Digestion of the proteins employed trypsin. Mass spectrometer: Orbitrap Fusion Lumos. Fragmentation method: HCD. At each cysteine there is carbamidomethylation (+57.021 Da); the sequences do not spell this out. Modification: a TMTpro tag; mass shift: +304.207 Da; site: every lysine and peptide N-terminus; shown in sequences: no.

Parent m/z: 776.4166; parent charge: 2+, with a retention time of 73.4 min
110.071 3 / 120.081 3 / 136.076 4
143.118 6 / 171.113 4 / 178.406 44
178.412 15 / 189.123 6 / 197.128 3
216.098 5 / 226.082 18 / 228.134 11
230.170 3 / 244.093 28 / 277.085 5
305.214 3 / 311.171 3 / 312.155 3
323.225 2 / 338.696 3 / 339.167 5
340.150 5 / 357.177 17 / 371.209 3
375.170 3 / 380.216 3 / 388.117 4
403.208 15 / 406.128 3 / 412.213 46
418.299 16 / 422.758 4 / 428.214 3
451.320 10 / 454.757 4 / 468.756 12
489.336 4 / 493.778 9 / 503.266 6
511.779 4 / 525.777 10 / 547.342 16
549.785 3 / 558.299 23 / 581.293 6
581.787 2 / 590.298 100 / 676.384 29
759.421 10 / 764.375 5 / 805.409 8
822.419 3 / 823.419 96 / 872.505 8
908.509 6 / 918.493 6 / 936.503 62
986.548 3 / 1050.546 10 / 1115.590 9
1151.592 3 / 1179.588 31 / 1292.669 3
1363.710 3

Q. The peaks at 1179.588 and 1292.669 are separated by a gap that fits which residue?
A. The spacing of 113.081 matches leucine or isoleucine (L/I), whose residue mass is 113.084.

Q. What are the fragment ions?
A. 823.419 -> b4 | 936.503 -> b5 | 1179.588 -> b7 | 676.384 -> b3 | 357.177 -> int. INE | 547.342 -> b2 | 418.299 -> b1 | 1050.546 -> b6 | 759.421 -> b4-CH4SO | 1115.590 -> b7-CH4SO | 872.505 -> b5-CH4SO | 805.409 -> b4-H2O | 918.493 -> b5-H2O | 908.509 -> a5 | 189.123 -> y2 | 339.167 -> int. INE-H2O | 171.113 -> y2-H2O | 388.117 -> int. EEM(+15.99)-H2O | 305.214 -> cleaved tag | 1363.710 -> b9 | 406.128 -> int. EEM(+15.99) | 986.548 -> b6-CH4SO | 375.170 -> int. M(+15.99)IN | 428.214 -> int. NELA | 1151.592 -> a7 | 1292.669 -> b8

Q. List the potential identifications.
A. LEEM(+15.99)INELAVA
Conf.: 99%

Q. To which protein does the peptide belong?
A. Transmembrane emp24 domain-containing protein 2 (TMED2, Q15363), residues 130 to 140.

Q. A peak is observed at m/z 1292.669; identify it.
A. The peak at m/z 1292.669 is the ion b8, which here means the first 8 residues (LEEMINEL), charge 1+.